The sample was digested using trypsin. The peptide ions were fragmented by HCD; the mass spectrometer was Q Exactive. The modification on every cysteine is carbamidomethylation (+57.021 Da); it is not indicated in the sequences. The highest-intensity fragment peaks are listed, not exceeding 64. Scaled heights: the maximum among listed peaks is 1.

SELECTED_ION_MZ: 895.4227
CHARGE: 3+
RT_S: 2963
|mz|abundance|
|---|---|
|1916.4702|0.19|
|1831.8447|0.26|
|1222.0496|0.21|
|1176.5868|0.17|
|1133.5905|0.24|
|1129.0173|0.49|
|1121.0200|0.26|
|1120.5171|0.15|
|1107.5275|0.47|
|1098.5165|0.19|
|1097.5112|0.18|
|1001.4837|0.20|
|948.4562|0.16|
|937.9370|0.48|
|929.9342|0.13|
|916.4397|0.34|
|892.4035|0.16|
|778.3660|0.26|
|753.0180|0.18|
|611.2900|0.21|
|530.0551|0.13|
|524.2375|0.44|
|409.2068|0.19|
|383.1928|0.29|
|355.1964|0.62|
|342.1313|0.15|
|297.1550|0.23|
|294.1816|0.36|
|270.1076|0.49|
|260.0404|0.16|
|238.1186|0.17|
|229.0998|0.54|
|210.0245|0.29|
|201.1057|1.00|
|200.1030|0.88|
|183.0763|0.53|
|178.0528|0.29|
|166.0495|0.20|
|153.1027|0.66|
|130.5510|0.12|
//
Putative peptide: AQPMPDGLPEDIEDGKVNPR[Deamidated]DDFK
Confidence: 0.40
Identified fragments:
mz,ion
183.08,b2-NH3
200.10,b2
270.11,PDG internal
294.18,y2
297.16,b3
383.19,PDGL internal
409.21,y3
524.24,y4
778.37,y6
892.40,y7
937.94,y16 2+
1120.52,y20-NH3 2+
1121.02,y20-NH3 2+ isotope
1129.02,y20 2+
1176.59,y10